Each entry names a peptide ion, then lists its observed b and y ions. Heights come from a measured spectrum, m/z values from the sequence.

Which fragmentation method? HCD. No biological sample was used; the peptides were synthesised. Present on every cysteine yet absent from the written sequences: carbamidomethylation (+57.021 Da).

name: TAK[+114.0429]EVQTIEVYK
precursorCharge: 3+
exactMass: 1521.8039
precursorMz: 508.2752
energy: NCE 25
mz_array: [147.113,173.092,272.640,310.176,322.174,326.189,376.713,386.203,409.245,415.230,436.727,440.742,493.269,538.287,544.273,643.341,651.371,675.867,711.385,752.419,771.400,872.447,880.477,979.546,1108.589]
intensity_array: [8,25,3,17,14,5,4,14,11,7,8,4,1,52,16,25,39,38,6,100,9,9,22,4,2]
label: ["y_1","b_2","b_4²⁺","y_2","b_5²⁺","y_5²⁺","y_6²⁺","b_6²⁺","y_3","b_3","b_7²⁺","y_7²⁺","b_8²⁺","y_4","b_4","b_5","y_5","y_10²⁺","y_11²⁺","y_6","b_6","b_7","y_7","y_8","y_9"]

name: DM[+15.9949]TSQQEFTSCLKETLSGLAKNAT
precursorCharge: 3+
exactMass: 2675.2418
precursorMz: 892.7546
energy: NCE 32
mz_array: [120.066,191.103,263.070,305.146,364.117,433.241,451.149,504.278,579.208,616.846,617.362,673.388,674.383,707.266,753.403,761.415,796.919,836.309,847.443,874.499,920.977,975.547,985.499,1049.528,1104.589,1113.557,1157.073,1207.597,1232.684]
intensity_array: [5,4,100,5,32,31,8,18,6,5,6,2,13,5,2,18,6,3,12,7,12,8,15,10,11,6,12,13,4]
label: ["y_1","y_2","b_2","y_3","b_3","y_4","b_4","y_5","b_5","y_12²⁺","y_6","y_13²⁺","y_7","b_6","y_14²⁺","y_8","y_15²⁺","b_7","y_16²⁺","y_9","y_17²⁺","y_10","y_18²⁺","y_19²⁺","y_11","y_20²⁺","y_21²⁺","y_22²⁺","y_12"]

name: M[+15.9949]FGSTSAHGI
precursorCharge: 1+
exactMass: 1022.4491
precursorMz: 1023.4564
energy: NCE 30
mz_array: [295.111,326.182,352.133,397.219,439.165,484.251,585.299,672.331,698.281,729.353,835.340,876.421,892.362]
intensity_array: [7,100,4,20,5,18,6,6,8,20,19,11,10]
label: ["b_2","y_3","b_3","y_4","b_4","y_5","y_6","y_7","b_7","y_8","b_8","y_9","b_9"]

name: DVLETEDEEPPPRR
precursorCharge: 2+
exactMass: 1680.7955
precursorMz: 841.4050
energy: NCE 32
mz_array: [175.119,215.103,328.187,428.273,440.735,457.229,498.249,525.326,558.277,562.770,613.294,622.378,677.815,687.320,734.357,751.421,783.892,802.346,880.464,931.389,995.490,1060.432,1124.533,1225.581,1354.623,1507.691]
intensity_array: [28,31,15,1,51,12,13,5,6,1,25,100,8,3,15,7,56,6,17,6,4,4,2,5,1,6]
label: ["y_1","b_2","b_3","y_3","y_7²⁺","b_4","y_8²⁺","y_4","b_5","y_9²⁺","y_10²⁺","y_5","y_11²⁺","b_6","y_12²⁺","y_6","y_13²⁺","b_7","y_7","b_8","y_8","b_9","y_9","y_10","y_11","b_13"]

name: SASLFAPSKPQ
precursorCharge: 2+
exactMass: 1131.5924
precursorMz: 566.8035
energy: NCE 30
mz_array: [147.076,159.076,244.129,246.108,278.658,359.193,372.224,459.256,506.261,556.309,627.346,774.414,974.531,986.531]
intensity_array: [63,15,45,30,9,9,5,3,7,100,65,45,4,6]
label: ["y_1","b_2","y_2","b_3","y_5²⁺","b_4","y_3","y_4","b_5","y_5","y_6","y_7","y_9","b_10"]

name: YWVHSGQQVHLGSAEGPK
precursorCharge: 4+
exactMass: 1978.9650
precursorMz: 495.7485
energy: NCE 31
mz_array: [147.113,244.166,293.642,301.187,350.150,379.706,408.197,429.698,430.230,448.235,493.728,497.769,501.267,511.259,544.281,561.799,586.277,588.299,606.308,611.791,625.828,645.320,654.339,697.855,740.360,758.404,766.384,775.879,815.918,858.389,895.463,986.448,994.532,1085.516,1122.590,1307.670]
intensity_array: [3,11,3,33,13,2,2,1,4,20,3,3,5,100,40,4,2,9,44,3,2,69,25,81,4,46,42,2,4,1,29,3,5,3,1,1]
label: ["y_1","y_2","b_4²⁺","y_3","b_2","y_8²⁺","b_10³⁺","b_7²⁺","y_4","y_9²⁺","b_8²⁺","y_10²⁺","y_5","y_15³⁺","y_16³⁺","y_11²⁺","b_4","y_6","y_17³⁺","b_10²⁺","y_12²⁺","y_7","y_13²⁺","y_14²⁺","b_13²⁺","y_8","y_15²⁺","b_14²⁺","y_16²⁺","b_7","y_9","b_8","y_10","b_9","y_11","y_13"]

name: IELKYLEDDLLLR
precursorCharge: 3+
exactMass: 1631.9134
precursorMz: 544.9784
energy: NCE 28
mz_array: [175.119,243.134,257.689,288.203,356.218,372.716,401.287,445.255,484.313,502.769,514.371,560.282,616.824,629.398,639.359,647.376,695.901,744.425,760.422,873.468,889.503,986.552,1004.530,1119.557,1149.615,1232.641]
intensity_array: [8,49,3,22,3,1,47,2,2,3,25,9,1,23,30,13,100,37,67,21,4,17,2,15,30,3]
label: ["y_1","b_2","y_4²⁺","y_2","b_3","y_6²⁺","y_3","b_7²⁺","b_4","b_8²⁺","y_4","b_9²⁺","b_10²⁺","y_5","y_10²⁺","b_5","y_11²⁺","y_6","y_12²⁺","y_7","b_7","y_8","b_8","b_9","y_9","b_10"]

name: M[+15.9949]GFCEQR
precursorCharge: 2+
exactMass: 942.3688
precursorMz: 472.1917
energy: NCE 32
mz_array: [175.119,205.064,296.629,303.178,352.133,370.163,432.220,592.251,739.319,796.341]
intensity_array: [42,18,3,38,19,5,38,100,30,44]
label: ["y_1","b_2","y_4²⁺","y_2","b_3","y_5²⁺","y_3","y_4","y_5","y_6"]

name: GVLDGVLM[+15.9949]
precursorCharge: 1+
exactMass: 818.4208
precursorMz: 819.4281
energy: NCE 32
mz_array: [157.097,166.053,270.181,279.137,378.206,385.208,435.227,442.230,541.298,550.254,654.382,663.338]
intensity_array: [10,35,12,100,7,32,8,22,27,5,6,7]
label: ["b_2","y_1","b_3","y_2","y_3","b_4","y_4","b_5","b_6","y_5","b_7","y_6"]